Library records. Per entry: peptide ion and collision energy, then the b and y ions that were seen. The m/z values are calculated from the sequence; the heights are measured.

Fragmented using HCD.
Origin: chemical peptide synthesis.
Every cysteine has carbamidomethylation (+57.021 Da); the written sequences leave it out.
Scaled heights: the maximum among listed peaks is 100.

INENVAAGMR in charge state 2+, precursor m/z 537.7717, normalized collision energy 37
• (175.119,18) [y1]
• (228.134,30) [b2]
• (306.159,3) [y2]
• (357.177,7) [b3]
• (363.181,18) [y3]
• (434.218,35) [y4]
• (471.220,3) [b4]
• (505.255,100) [y5]
• (570.288,2) [b5]
• (604.324,35) [y6]
• (718.366,57) [y7]
• (847.409,73) [y8]
• (961.452,50) [y9]

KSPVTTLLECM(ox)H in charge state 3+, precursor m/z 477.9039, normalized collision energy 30
• (156.077,36) [y1]
• (157.097,2) [b3++]
• (216.134,3) [b2]
• (232.075,2) [y3++]
• (296.596,5) [y4++]
• (303.112,19) [y2]
• (313.187,2) [b3]
• (353.138,30) [y5++]
• (364.221,2) [b7++]
• (409.680,4) [y6++]
• (412.255,13) [b4]
• (420.763,1) [b8++]
• (463.143,51) [y3]
• (513.303,12) [b5]
• (592.185,100) [y4]
• (614.351,76) [b6]
• (705.269,98) [y5]
• (727.435,63) [b7]
• (818.354,13) [y6]
• (840.519,7) [b8]
• (919.401,4) [y7]

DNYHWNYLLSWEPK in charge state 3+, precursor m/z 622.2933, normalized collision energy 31
• (147.113,6) [y1]
• (230.077,4) [b2]
• (244.166,73) [y2]
• (323.663,2) [y5++]
• (373.208,5) [y3]
• (380.205,3) [y6++]
• (415.664,4) [b6++]
• (497.196,13) [b7++]
• (530.199,10) [b4]
• (559.287,17) [y4]
• (646.320,70) [y5]
• (716.279,12) [b5]
• (759.404,100) [y6]
• (830.322,45) [b6]
• (872.488,16) [y7]
• (993.385,69) [b7]
• (1106.469,19) [b8]

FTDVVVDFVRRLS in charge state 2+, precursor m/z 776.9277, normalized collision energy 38
• (249.123,19) [b2]
• (364.150,80) [b3]
• (375.235,12) [y3]
• (389.240,100) [y6++]
• (446.754,7) [y7++]
• (463.219,30) [b4]
• (496.288,7) [y8++]
• (531.336,2) [y4]
• (545.822,10) [y9++]
• (562.287,11) [b5]
• (595.356,76) [y10++]
• (630.405,2) [y5]
• (652.870,10) [y11++]
• (661.356,2) [b6]
• (667.864,13) [b11++]
• (703.394,10) [y12++]
• (724.406,5) [b12++]
• (892.500,7) [y7]
• (991.568,9) [y8]
• (1090.637,7) [y9]
• (1189.705,2) [y10]
• (1304.732,2) [y11]

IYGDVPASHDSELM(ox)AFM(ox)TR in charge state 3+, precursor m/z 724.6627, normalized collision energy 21
• (276.167,1) [y2]
• (277.155,32) [b2]
• (334.176,3) [b3]
• (394.675,2) [y6++]
• (423.202,2) [y3]
• (449.203,7) [b4]
• (451.217,3) [y7++]
• (548.271,14) [b5]
• (570.270,4) [y4]
• (636.281,2) [b12++]
• (641.308,6) [y5]
• (685.297,1) [y11++]
• (692.823,2) [b13++]
• (716.361,3) [b7]
• (728.813,3) [y12++]
• (766.340,3) [b14++]
• (788.343,4) [y6]
• (801.859,2) [b15++]
• (812.858,71) [y14++]
• (862.393,15) [y15++]
• (901.427,2) [y7]
• (919.906,6) [y16++]
• (948.417,100) [y17++]
• (948.911,86) [b17++]
• (1029.948,22) [y18++]
• (1030.470,21) [y8]
• (1271.554,1) [b12]

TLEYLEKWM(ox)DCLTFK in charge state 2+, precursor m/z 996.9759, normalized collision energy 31
• (147.113,41) [y1]
• (215.139,70) [b2]
• (294.181,78) [y2]
• (344.182,100) [b3]
• (395.229,49) [y3]
• (507.245,51) [b4]
• (620.329,16) [b5]
• (668.344,71) [y5]
• (687.315,13) [y10++]
• (743.857,15) [y11++]
• (749.372,35) [b6]
• (783.371,17) [y6]
• (825.389,54) [y12++]
• (889.910,52) [y13++]
• (930.406,42) [y7]
• (1063.546,16) [b8]
• (1116.485,98) [y8]
• (1210.581,11) [b9]
• (1244.580,40) [y9]
• (1325.608,13) [b10]
• (1373.623,37) [y10]
• (1486.707,31) [y11]

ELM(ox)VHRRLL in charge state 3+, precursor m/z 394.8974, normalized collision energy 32
• (132.102,61) [y1]
• (243.134,26) [b2]
• (245.186,4) [y2]
• (279.198,17) [y4++]
• (347.727,81) [y5++]
• (397.261,100) [y6++]
• (401.287,9) [y3]
• (470.779,57) [y7++]
• (527.321,15) [y8++]

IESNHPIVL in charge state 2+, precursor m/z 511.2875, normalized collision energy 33
• (132.102,64) [y1]
• (231.170,62) [y2]
• (243.134,100) [b2]
• (291.138,6) [b5++]
• (330.166,3) [b3]
• (339.664,8) [b6++]
• (344.254,1) [y3]
• (396.206,24) [b7++]
• (441.307,53) [y4]
• (444.209,3) [b4]
• (445.740,2) [b8++]
• (578.366,14) [y5]
• (581.268,78) [b5]
• (678.321,61) [b6]
• (779.441,54) [y7]
• (791.405,71) [b7]
• (890.473,40) [b8]
• (908.484,49) [y8]

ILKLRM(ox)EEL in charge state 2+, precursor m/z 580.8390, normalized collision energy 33
• (132.102,13) [y1]
• (227.175,29) [b2]
• (261.145,4) [y2]
• (355.270,4) [b3]
• (450.770,7) [b7++]
• (467.755,82) [y7++]
• (468.354,8) [b4]
• (515.292,36) [b8++]
• (524.297,76) [y8++]
• (537.222,1) [y4]
• (624.456,4) [b5]
• (693.324,24) [y5]
• (806.408,60) [y6]
• (900.534,7) [b7]
• (934.503,100) [y7]
• (1029.576,8) [b8]
• (1047.587,29) [y8]

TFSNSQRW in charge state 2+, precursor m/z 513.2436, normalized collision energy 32
• (205.097,2) [y1]
• (249.123,14) [b2]
• (336.155,2) [b3]
• (361.198,3) [y2]
• (489.257,4) [y3]
• (576.289,12) [y4]
• (690.332,17) [y5]
• (777.364,100) [y6]
• (821.390,1) [b7]
• (924.432,6) [y7]

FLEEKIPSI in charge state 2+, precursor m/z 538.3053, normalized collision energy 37
• (132.102,16) [y1]
• (219.134,22) [y2]
• (261.160,39) [b2]
• (316.187,100) [y3]
• (390.202,9) [b3]
• (429.271,15) [y4]
• (519.245,7) [b4]
• (557.366,6) [y5]
• (647.340,5) [b5]
• (686.408,6) [y6]
• (760.424,14) [b6]
• (815.451,6) [y7]
• (944.509,1) [b8]

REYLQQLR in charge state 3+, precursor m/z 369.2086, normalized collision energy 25
• (175.119,16) [y1]
• (286.151,16) [b2]
• (288.203,16) [y2]
• (416.262,54) [y3]
• (449.214,100) [b3]
• (544.320,36) [y4]
• (562.298,45) [b4]
• (690.357,7) [b5]